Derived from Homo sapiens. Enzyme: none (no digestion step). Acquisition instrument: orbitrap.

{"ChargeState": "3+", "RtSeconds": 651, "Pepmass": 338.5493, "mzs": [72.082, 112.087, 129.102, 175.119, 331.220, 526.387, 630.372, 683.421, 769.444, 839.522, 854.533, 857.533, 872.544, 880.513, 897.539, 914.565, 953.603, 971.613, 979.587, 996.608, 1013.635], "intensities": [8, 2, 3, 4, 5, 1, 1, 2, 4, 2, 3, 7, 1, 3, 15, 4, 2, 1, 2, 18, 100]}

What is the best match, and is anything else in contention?
1. VKRAVERR, near certain

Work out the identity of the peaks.
y1 +R	175.119
y2 +R	331.220
y5 +AVE	630.372
y7 +KR	914.565
b6	683.421
b7 +R	839.522
y6-17	769.444
y7-17	897.539
precursor	1013.635
imm(V)	72.082
imm(R-17)	112.087

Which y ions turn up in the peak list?
y1, y2, y5 and y7.

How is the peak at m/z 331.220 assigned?
The ion observed at m/z 331.220 is y2. It represents the last 2 residues (RR), charge 1+.

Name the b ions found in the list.
b6 and b7.